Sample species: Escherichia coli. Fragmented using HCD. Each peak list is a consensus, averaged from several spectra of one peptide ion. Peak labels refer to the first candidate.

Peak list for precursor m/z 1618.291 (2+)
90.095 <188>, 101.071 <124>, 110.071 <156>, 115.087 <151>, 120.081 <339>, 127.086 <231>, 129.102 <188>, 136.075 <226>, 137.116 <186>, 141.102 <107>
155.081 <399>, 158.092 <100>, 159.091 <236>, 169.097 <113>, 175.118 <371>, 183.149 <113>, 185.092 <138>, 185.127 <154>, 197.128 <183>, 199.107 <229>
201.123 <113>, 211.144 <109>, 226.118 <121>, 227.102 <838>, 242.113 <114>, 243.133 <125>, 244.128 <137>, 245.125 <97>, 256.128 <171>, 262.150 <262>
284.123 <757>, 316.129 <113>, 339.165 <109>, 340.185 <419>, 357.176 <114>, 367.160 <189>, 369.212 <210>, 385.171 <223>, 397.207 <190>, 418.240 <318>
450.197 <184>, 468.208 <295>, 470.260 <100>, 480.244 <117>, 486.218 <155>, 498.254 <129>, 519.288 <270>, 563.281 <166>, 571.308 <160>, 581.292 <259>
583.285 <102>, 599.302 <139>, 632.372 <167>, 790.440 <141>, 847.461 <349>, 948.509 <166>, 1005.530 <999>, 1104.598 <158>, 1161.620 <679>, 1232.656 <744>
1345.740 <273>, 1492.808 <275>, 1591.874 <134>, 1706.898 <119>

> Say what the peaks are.
175.118: y(1) +R, 262.150: y(2) +S, 418.240: y(4) +GV, 519.288: y(5) +T, 632.372: y(6) +L, 790.440: y(8) +GT, 847.461: y(9) +G, 948.509: y(10) +T, 1005.530: y(11) +G, 1104.598: y(12) +V, 1161.620: y(13) +G, 1232.656: y(14) +A, 1345.740: y(15) +I, 1492.808: y(16) +F, 1591.874: y(17) +V, 1706.898: y(18) +D, 357.176: b(4), 486.218: b(5) +E, 599.302: b(6) +I, 158.092: y(1)-17, 245.125: y(2)-17, 185.092: b(2)-18, 242.113: b(3)-18, 339.165: b(4)-18, 468.208: b(5)-18, 581.292: b(6)-18, 571.308: a(6), 127.086: internal GP-28, 155.081: internal GP, 185.127: internal IA, 199.107: internal PE-28, 226.118: internal GVS-18, 227.102: internal PE, 243.133: internal EI, 244.128: internal GVS, 256.128: internal TGP, 284.123: internal GPE, 316.129: internal WE, 340.185: internal PEI, 385.171: internal TGPE, 397.207: internal GPEI, 101.071: Q immonium, 120.081: F immonium, 159.091: W immonium

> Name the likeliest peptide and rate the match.
TTGPEIWEDTDGQVDVFIAGVGTGGTLTGVSR
Probability: 99%
Other possibilities: none in contention